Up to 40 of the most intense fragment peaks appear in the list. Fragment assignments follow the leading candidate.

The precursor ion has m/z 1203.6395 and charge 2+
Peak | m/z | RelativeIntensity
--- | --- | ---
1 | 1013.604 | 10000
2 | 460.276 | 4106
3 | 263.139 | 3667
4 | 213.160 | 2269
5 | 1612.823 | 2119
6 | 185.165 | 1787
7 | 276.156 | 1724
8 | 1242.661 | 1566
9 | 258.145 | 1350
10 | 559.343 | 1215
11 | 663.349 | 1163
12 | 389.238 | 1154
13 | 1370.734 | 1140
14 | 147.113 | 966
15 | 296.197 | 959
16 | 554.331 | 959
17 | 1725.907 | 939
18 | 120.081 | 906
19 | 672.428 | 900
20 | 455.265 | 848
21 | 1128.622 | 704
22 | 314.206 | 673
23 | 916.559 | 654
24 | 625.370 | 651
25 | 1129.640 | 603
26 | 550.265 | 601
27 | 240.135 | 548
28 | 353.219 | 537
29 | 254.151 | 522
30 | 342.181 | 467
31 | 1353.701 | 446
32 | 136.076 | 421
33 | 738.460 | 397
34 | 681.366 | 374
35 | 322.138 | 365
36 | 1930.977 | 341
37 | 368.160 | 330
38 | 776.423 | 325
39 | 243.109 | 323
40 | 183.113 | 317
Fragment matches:
y1 +K: 147.11
y2 +E: 276.16
y3 +I: 389.24
y4 +A: 460.28
y5 +V: 559.34
y6 +I: 672.43
y8 +PF: 916.56
y9 +P: 1013.60
y10 +D: 1128.62
y11 +N: 1242.66
y12 +Q: 1370.73
y14 +NQ: 1612.82
y15 +I: 1725.91
b2 +VL: 213.16
b3 +T: 314.21
b6 +YGF: 681.37
y2-H2O: 258.15
y12-NH3: 1353.70
b3-H2O: 296.20
b6-H2O: 663.35
b7-H2O: 776.42
a2: 185.17
int NQ: 243.11
int TYG: 322.14
int PPF: 342.18
int YGF: 368.16
int PPFI: 455.27
int PPFIV: 554.33
int PPFIVA: 625.37
immonium F: 120.08
immonium Y: 136.08
Plausible peptides:
  VLTYGFINQQNDPPFIVAIEK, probability 99%
Chemical formula: C113H172N26O32
Precursor mass error: +0.6 ppm
Neutral mass: 2405.264 Da
Order not fixed by the main ion series: V1-L2, Y4-F6, N8-Q9, P14-F15

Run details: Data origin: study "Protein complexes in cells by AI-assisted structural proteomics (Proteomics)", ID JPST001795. Sample organism: Bacillus subtilis subsp. subtilis str. 168. Conditions of this sample: strain: 168. Protein cleavage by trypsin. Acquisition was done on Q Exactive.